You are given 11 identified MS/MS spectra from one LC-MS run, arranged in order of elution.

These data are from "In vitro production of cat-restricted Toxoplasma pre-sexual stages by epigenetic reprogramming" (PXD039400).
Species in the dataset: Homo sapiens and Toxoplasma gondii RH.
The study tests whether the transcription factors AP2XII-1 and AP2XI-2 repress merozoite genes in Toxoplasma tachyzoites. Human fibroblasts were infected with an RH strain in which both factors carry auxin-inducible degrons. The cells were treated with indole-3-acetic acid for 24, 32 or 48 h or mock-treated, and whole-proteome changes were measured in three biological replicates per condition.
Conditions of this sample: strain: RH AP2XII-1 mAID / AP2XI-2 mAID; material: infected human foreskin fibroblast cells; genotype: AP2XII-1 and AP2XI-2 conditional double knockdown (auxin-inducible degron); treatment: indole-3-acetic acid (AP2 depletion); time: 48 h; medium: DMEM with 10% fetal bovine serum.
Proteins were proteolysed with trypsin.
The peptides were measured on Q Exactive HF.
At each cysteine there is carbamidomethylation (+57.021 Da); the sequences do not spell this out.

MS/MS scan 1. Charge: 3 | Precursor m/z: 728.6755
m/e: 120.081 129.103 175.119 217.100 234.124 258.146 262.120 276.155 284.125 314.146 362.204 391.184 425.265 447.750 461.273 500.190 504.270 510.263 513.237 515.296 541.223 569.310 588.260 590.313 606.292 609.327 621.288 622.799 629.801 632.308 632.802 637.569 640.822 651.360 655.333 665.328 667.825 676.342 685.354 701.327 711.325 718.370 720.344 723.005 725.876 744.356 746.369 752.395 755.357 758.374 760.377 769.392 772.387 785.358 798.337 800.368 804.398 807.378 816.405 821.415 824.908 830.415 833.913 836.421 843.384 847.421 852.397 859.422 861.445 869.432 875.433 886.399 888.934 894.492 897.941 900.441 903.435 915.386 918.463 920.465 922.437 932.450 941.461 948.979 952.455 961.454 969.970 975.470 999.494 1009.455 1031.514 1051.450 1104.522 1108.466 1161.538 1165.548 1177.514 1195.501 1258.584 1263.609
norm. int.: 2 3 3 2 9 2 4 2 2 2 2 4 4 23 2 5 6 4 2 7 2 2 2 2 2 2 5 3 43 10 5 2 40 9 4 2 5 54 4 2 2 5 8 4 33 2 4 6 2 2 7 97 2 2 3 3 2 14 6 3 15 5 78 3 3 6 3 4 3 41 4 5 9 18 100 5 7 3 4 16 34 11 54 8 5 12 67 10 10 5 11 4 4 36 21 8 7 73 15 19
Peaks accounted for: y_1+ = 175.119, y_3+ = 425.265, y_5+ = 651.360, y_7+ = 894.492, y_7++ = 447.750, y_11++ = 640.822, y_12++ = 676.342, y_13++ = 725.876, y_14++ = 769.392, y_15++ = 833.913, y_16++ = 869.432, y_17++ = 897.941, y_18++ = 941.461, y_19++ = 969.970, y_11-NH3+ = 1263.609, y_11-NH3++ = 632.308, y_12-NH3++ = 667.825, y_15-H2O++ = 824.908, y_17-H2O++ = 888.934, y_18-H2O++ = 932.450, y_19-NH3++ = 961.454, b_7-H2O+ = 500.190, prec-NH3+++ = 723.005, internal-SVA = 258.146
Peptide: GGMGSGAESVAPSSDSRPEHLR
Probability: 99%
Molecular formula: C87H142N30O34S
Explained intensity: 58%
Residues whose order the peaks leave open: G1-M3, P12-D15, S16-R17, P18-E19, H20-L21

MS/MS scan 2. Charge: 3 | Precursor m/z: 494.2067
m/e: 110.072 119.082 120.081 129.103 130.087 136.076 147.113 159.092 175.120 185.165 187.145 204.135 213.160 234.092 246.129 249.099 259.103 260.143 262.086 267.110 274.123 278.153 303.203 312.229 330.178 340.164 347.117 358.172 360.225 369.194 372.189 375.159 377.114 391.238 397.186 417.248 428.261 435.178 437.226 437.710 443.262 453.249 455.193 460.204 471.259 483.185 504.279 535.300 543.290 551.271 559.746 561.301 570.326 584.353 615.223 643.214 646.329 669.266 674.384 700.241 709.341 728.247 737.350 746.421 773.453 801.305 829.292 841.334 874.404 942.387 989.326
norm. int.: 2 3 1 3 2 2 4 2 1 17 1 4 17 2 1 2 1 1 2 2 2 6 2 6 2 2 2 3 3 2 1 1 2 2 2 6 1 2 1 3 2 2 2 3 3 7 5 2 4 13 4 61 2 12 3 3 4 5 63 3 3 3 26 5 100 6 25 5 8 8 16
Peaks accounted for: y_1+ = 147.113, y_2+ = 278.153, y_3+ = 391.238, y_4+ = 551.271, y_5+ = 737.350, y_6+ = 874.404, y_6++ = 437.710, y_8++ = 559.746, b_2+ = 262.086, y_1-H2O+ = 129.103, y_1-NH3+ = 130.087, y_2-H2O+ = 260.143, a_2+ = 234.092, imm. H = 110.072, imm. W = 159.092
Peptide: TCTDEHWCIMK
Probability: 90%
Molecular formula: C61H93N17O20S3
Explained intensity: 15%
Residues whose order the peaks leave open: T1-C2, D4-E5
Likely interfering peptide: LVVLGSGGVGK (2+), giving y_2+ = 204.135, b_2+ = 213.160, y_3+ = 303.203, b_3+ = 312.229, y_4+ = 360.225, y_5+ = 417.248, y_6+ = 504.279, y_7+ = 561.301, y_8+ = 674.384, y_9+ = 773.453

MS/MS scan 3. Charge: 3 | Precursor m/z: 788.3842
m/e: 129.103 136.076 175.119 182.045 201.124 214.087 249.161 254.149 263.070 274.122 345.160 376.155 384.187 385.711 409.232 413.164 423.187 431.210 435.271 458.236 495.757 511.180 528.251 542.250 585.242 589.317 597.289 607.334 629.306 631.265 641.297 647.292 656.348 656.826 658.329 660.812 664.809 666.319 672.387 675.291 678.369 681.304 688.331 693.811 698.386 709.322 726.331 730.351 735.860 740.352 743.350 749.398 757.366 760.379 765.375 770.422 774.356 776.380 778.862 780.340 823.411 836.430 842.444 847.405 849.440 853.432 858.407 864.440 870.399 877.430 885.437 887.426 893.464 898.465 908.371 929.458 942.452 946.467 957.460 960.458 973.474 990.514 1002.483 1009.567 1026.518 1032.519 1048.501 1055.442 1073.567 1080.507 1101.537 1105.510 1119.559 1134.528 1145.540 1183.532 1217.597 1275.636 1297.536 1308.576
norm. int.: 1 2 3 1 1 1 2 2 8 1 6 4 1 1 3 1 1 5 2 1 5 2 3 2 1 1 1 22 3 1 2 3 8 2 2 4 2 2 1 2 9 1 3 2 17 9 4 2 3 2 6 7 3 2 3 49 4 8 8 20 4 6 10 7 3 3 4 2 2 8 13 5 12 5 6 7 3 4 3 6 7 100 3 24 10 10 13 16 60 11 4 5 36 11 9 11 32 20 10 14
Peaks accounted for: y_1+ = 175.119, y_3+ = 409.232, y_5+ = 607.334, y_6+ = 678.369, y_7+ = 749.398, y_8+ = 836.430, y_9+ = 893.464, y_10+ = 990.514, y_10++ = 495.757, y_11+ = 1119.559, y_13+ = 1275.636, b_2+ = 274.122, b_3+ = 345.160, b_4+ = 458.236, b_6+ = 658.329, y_5-H2O+ = 589.317, y_10-NH3+ = 973.474, y_11-H2O+ = 1101.537, b_8-H2O+ = 870.399, internal-PGSAA = 384.187
Peptide: LCALAEETAEGVEPGSAAPTPHR
Probability: 99%
Molecular formula: C99H159N29O36S
Explained intensity: 31%
Residues whose order the peaks leave open: L1-C2, A5-E6, E7-E10, G11-V12, P19-T20, P21-H22

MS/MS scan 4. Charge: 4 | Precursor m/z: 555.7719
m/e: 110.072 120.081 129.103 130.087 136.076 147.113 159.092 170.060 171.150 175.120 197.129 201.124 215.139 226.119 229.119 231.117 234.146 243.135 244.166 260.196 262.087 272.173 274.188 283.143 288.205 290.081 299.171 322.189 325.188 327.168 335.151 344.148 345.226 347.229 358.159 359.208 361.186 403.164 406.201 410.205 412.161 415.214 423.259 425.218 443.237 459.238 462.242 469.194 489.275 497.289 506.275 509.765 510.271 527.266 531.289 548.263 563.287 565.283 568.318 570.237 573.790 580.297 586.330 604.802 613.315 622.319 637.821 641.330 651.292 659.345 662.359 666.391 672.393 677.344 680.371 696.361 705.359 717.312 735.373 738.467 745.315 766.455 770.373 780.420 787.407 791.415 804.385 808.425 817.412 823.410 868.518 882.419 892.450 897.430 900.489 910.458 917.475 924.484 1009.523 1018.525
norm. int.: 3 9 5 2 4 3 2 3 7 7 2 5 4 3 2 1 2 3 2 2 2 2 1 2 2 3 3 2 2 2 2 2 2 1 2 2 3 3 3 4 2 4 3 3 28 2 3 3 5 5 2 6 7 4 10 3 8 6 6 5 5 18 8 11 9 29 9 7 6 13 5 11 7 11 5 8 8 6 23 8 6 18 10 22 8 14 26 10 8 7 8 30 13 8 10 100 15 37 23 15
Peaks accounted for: y_1+ = 175.120, y_4+ = 443.237, y_5+ = 580.297, y_7+ = 804.385, y_8+ = 917.475, y_8++ = 459.238, y_9+ = 1018.525, y_9++ = 509.765, y_10++ = 573.790, y_11++ = 622.319, y_11+++ = 415.214, b_2+ = 243.135, y_10-NH3++ = 565.283, y_11-H2O++ = 613.315, b_4-H2O+ = 410.205, b_5-H2O+ = 570.237, a_2+ = 215.139, internal-LGQ = 299.171, internal-PQT = 327.168, internal-CEI = 403.164, imm. H = 110.072, imm. F = 120.081, y_9++ 13C = 510.271
Peptide: ELGQCEIFPQTISHHPNGR
Probability: 99%
Molecular formula: C95H146N30O30S
Explained intensity: 26%
Residues whose order the peaks leave open: E1-L2, G3-F8, S13-H14, P16-G18

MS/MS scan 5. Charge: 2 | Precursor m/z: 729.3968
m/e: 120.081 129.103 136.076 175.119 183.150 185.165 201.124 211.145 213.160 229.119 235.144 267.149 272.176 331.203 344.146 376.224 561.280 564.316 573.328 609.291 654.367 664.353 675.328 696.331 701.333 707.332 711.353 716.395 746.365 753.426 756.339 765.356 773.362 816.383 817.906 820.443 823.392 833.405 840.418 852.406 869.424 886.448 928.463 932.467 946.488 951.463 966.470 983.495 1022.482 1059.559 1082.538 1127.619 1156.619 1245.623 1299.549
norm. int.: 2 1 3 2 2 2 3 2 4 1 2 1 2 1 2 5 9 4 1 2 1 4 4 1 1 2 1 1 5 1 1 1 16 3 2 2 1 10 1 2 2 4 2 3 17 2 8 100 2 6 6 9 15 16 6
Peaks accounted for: y_1+ = 175.119, y_4+ = 561.280, y_6+ = 773.362, y_7+ = 886.448, y_8+ = 983.495, y_10+ = 1245.623, b_2+ = 213.160, b_3+ = 376.224, y_6-NH3+ = 756.339, y_7-NH3+ = 869.424, y_8-NH3+ = 966.470, a_2+ = 185.165, internal-PL-CO = 183.150, internal-PL = 211.145, imm. Y = 136.076
Peptide: LVYVPLPDWEAR
Probability: 99%
Molecular formula: C70H104N16O18
Explained intensity: 57%
Residues whose order the peaks leave open: L1-V2, P7-D8, W9-A11
Likely interfering peptide: LWPILSAGEDGLGK (2+), giving y_7+ = 675.328, y_8+ = 746.365, y_9+ = 833.405, y_10+ = 946.488, y_12+ = 1156.619

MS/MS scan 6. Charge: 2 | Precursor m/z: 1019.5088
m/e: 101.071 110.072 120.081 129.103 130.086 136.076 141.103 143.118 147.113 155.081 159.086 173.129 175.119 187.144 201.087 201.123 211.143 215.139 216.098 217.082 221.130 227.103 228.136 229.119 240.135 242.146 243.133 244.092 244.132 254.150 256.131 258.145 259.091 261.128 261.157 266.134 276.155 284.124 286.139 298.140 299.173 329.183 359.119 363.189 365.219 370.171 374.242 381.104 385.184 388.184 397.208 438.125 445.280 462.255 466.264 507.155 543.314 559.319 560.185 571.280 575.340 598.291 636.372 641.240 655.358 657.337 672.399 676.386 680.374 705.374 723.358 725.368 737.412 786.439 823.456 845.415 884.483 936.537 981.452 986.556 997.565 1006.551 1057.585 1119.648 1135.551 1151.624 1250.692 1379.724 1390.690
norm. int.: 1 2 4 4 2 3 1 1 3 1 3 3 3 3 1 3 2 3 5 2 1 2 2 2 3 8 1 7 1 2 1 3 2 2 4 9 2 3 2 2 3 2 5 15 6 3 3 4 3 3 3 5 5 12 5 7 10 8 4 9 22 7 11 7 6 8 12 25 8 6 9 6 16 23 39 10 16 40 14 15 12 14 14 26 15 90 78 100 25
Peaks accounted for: y_1+ = 147.113, y_2+ = 276.155, y_3+ = 363.189, y_4+ = 462.255, y_5+ = 575.340, y_6+ = 676.386, y_7+ = 823.456, y_8+ = 936.537, y_10+ = 1151.624, y_11+ = 1250.692, y_12+ = 1379.724, b_2+ = 244.092, b_3+ = 359.119, b_6+ = 560.185, y_1-H2O+ = 129.103, y_1-NH3+ = 130.086, y_2-H2O+ = 258.145, b_7-H2O+ = 641.240, a_2+ = 216.098, internal-TL-CO = 187.144, internal-TL = 215.139, internal-SE = 217.082, internal-VE = 229.119, internal-GVE = 286.139, internal-SQL = 329.183, imm. Q = 101.071, imm. F = 120.081
Peptide: NEDGSGVEVSQLFTLVSEK
Probability: 99%
Molecular formula: C87H140N22O34
Explained intensity: 54%
Residues whose order the peaks leave open: N1-E2, G4-G6, S10-Q11
Likely interfering peptide: TVPPAVTGITFLSGGQSEEEASINLNAINK (3+), giving b_2+ = 201.123, y_2+ = 261.157, y_3+ = 374.242, b_5+ = 466.264, y_5+ = 559.319, y_6+ = 672.399, y_7+ = 786.439, y_9+ = 986.556

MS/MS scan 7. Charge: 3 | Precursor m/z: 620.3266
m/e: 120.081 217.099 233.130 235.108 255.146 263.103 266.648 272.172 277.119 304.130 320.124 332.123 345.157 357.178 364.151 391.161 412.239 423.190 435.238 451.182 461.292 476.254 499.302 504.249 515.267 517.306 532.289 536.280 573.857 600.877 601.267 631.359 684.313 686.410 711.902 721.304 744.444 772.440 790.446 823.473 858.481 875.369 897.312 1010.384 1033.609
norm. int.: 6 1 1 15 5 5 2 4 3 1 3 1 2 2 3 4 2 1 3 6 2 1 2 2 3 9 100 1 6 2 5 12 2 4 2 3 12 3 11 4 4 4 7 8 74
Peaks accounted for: y_6+ = 686.410, y_7+ = 823.473, y_7++ = 412.239, y_9+ = 1033.609, y_9++ = 517.306, y_10++ = 573.857, y_12++ = 711.902, b_2+ = 263.103, b_3-H2O+ = 332.123, a_2+ = 235.108, internal-SFE = 364.151, internal-SSFE = 451.182, internal-IPLH = 461.292, imm. F = 120.081
Peptide: DFSSFEIPLHLISEPK
Probability: 90%
Molecular formula: C87H131N19O26
Explained intensity: 39%
Residues whose order the peaks leave open: D1-F2, F5-E6, P8-L9, L11-K16

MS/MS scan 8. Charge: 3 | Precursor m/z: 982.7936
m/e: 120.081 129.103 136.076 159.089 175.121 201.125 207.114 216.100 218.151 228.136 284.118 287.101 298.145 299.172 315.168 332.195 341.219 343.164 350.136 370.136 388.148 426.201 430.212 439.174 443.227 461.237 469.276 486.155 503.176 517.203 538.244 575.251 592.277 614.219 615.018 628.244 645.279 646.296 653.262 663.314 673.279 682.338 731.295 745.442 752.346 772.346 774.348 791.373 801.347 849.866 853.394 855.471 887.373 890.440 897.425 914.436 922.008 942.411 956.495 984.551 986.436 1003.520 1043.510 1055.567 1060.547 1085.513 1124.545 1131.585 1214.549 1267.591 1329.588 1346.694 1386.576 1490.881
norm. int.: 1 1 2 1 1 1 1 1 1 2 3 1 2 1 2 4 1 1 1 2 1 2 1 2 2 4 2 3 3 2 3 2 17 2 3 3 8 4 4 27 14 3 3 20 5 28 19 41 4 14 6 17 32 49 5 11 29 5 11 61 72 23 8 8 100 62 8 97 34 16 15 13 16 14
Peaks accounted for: y_2+ = 218.151, y_3+ = 332.195, y_4+ = 461.237, y_5+ = 592.277, y_6+ = 663.314, y_7+ = 791.373, y_8+ = 890.440, y_9+ = 1003.520, y_10+ = 1060.547, y_11+ = 1131.585, b_3+ = 350.136, b_5+ = 673.279, b_6+ = 772.346, b_7+ = 887.373, b_8+ = 986.436, b_9+ = 1085.513, b_10+ = 1214.549, b_11+ = 1329.588, b_14++ = 801.347, y_1-H2O+ = 129.103, y_2-NH3+ = 201.125, y_3-NH3+ = 315.168, y_4-H2O+ = 443.227, y_5-NH3+ = 575.251, y_6-NH3+ = 646.296, y_7-NH3+ = 774.348, y_10-NH3+ = 1043.510, b_15-H2O++ = 849.866, a_2+ = 207.114, a_5+ = 645.279, internal-NT = 216.100, internal-VQ = 228.136, internal-DGN = 287.101, internal-VQA = 299.172, internal-LVQ = 341.219, internal-DVAG = 343.164, internal-DGNT = 388.148, internal-VQAM = 430.212, internal-DWH = 439.174, internal-DWHV = 538.244, imm. Y = 136.076, imm. W = 159.089
Peptide: AYDWHVDVVEDGNTDVAGLVQAMENAK
Probability: 99%
Molecular formula: C127H192N34O45S
Explained intensity: 71%
Residues whose order the peaks leave open: A1-D3, W4-H5, G12-T14, D15-V16, A26-K27

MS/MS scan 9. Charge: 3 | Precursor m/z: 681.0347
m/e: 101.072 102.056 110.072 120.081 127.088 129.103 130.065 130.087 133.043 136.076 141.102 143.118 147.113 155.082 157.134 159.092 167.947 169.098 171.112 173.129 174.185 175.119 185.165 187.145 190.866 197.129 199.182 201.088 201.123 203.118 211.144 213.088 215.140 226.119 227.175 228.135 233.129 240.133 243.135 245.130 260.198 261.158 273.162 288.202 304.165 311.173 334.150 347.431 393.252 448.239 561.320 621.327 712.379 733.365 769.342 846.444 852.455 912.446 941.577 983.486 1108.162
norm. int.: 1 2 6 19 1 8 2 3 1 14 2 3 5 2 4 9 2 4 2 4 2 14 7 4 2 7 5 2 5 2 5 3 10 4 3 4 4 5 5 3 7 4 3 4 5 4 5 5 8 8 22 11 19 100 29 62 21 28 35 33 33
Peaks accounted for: y_1+ = 175.119, y_2+ = 288.202, y_3+ = 448.239, y_4+ = 561.320, y_6+ = 733.365, y_7+ = 846.444, b_2+ = 169.098, b_9+ = 912.446, b_10+ = 983.486, a_2+ = 141.102, internal-IG-CO = 143.118, internal-IG = 171.112, internal-PL = 211.144, imm. E = 102.056, imm. C(cam) = 133.043
Peptide: APPLVESM(+15.99)AALVIGDLCLR
Probability: 99%
Molecular formula: C89H153N23O27S2
Explained intensity: 46%
Residues whose order the peaks leave open: A1-P2, P3-A9, L11-V12, G14-D15

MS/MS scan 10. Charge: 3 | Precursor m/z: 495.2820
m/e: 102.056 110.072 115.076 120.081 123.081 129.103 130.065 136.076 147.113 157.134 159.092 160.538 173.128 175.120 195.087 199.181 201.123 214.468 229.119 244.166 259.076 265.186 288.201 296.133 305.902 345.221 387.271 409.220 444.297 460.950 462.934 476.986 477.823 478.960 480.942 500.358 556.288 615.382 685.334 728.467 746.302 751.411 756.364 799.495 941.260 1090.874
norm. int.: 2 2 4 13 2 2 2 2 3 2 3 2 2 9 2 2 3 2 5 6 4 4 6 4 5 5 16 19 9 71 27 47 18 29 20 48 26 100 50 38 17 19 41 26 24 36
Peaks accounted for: y_1+ = 175.120, y_3+ = 387.271, y_4+ = 500.358, y_5+ = 615.382, y_6+ = 728.467, y_7+ = 799.495, b_2+ = 195.087, b_3+ = 296.133, b_4+ = 409.220, b_5+ = 556.288, b_6+ = 685.334, b_7+ = 756.364, internal-LD-CO = 201.123, internal-LD = 229.119, imm. E = 102.056, imm. H = 110.072, imm. F = 120.081
Peptide: HGTLFEALDLLVR
Probability: 98%
Molecular formula: C68H110N18O19
Explained intensity: 52%
Residues whose order the peaks leave open: H1-G2, L11-V12

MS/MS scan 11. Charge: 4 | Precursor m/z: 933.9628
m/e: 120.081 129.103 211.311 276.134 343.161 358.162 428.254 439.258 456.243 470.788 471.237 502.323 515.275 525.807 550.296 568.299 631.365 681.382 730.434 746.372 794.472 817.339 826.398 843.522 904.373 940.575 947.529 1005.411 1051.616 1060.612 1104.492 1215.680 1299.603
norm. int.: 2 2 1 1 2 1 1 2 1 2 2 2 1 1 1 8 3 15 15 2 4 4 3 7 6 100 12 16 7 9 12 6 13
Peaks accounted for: y_4+ = 502.323, y_5+ = 631.365, y_6+ = 730.434, y_7+ = 843.522, y_8+ = 940.575, y_8++ = 470.788, y_10+ = 1215.680, b_4+ = 343.161, b_5+ = 456.243, b_8+ = 817.339, b_12+ = 1299.603, y_9-NH3+ = 1051.616, y_9-H2O++ = 525.807, a_2+ = 129.103, internal-FQ = 276.134, internal-VEE = 358.162, internal-PIVE = 439.258, internal-PIVEE = 568.299, internal-PIVEEL = 681.382, imm. F = 120.081
Peptide: GVADLSNCHM(+15.99)VVM(+15.99)DEADKLLSAEFQPIVEELIK
Probability: 90%
Molecular formula: C161H262N40O55S3
Explained intensity: 74%
Residues whose order the peaks leave open: G1-D4, S6-C8, H9-V12, M13-E23, F24-Q25, E30-K33